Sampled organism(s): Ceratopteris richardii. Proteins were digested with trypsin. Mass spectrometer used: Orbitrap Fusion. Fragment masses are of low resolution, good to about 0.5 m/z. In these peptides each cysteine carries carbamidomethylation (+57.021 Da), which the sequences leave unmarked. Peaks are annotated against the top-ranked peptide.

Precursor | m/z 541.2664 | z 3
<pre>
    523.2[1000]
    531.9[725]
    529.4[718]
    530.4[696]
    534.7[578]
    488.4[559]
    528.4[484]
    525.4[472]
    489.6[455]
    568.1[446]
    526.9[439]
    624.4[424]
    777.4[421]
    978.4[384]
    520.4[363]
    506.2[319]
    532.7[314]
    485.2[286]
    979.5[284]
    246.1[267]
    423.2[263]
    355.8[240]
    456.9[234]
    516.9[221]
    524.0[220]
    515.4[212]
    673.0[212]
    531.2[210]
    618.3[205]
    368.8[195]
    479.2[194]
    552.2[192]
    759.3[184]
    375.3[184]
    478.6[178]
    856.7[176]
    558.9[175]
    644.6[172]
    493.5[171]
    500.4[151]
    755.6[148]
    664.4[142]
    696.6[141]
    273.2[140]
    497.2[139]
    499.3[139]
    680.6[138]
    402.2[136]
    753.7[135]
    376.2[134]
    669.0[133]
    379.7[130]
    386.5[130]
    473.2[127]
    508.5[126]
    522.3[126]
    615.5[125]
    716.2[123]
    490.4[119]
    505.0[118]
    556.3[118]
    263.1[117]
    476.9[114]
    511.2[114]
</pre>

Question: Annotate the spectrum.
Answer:
| m/z | ion |
|---|---|
| 246.1 | y(2) +AR |
| 375.3 | y(3) +E |
| 488.4 | y(4) +L |
| 379.7 | y(8) 2+ |
| 423.2 | y(9) 2+ +S |
| 552.2 | y(12) 2+ +TGV |
| 520.4 | b(5) |
| 777.4 | b(8) +TGV |
| 978.4 | b(11) +SGG |
| 568.1 | b(13) 2+ +VG |
| 624.4 | b(14) 2+ +L |
| 979.5 | b(11) isotope |

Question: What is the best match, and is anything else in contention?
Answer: DGSIM[Oxidation]TGVSGGVGLEAR
Certainty: 0.99

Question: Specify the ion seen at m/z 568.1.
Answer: Peak m/z 568.1 -> b(13) 2+: the first 13 residues (DGSIMTGVSGGVG), charge 2+.

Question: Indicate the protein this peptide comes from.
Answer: Uncharacterized protein (KP509_01G069000, A0A8T2VLQ6), residues 97 to 113.

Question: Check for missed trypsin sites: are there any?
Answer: Count: 0.